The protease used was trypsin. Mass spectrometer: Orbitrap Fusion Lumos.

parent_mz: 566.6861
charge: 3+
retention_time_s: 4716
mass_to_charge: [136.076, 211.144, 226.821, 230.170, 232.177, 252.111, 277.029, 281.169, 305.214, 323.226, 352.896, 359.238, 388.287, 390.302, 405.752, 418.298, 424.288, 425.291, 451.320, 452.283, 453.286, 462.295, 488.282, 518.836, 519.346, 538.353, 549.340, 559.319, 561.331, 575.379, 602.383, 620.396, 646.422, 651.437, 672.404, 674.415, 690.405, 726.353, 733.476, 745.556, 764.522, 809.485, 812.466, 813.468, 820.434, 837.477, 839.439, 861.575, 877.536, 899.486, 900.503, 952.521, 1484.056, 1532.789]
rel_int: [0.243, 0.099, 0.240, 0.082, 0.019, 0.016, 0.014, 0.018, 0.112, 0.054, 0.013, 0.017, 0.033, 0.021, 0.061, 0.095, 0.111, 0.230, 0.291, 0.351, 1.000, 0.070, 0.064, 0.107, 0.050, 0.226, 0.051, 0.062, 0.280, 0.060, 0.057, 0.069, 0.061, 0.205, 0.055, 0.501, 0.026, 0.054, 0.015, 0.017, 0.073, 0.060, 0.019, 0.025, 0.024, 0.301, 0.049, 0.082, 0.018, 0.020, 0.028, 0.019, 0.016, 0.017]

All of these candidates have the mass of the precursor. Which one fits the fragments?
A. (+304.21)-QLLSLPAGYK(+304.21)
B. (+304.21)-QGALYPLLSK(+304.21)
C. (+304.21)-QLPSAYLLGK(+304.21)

Answer: B
Matching b and y ions: 1 for A, 8 for B and 1 for C.

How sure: very high, 99%
Assignments: 674.415 is b4, 837.477 is b5, 451.320 is y1, 561.331 is b3, 136.076 is Imm-Y, 538.353 is y2, 651.437 is y3, 305.214 is tag ion, 861.575 is y5, 764.522 is y4, 462.295 is a2, 646.422 is a4, 809.485 is a5
Likely also present: (+304.21)-TLTLSGM(+15.99)LAEAIR (3+, m/z 565.99): 359.238 is y3, 488.282 is y4, 519.346 is b2, 559.319 is y5, 620.396 is b3, 672.404 is y6, 733.476 is b4, 877.536 is b6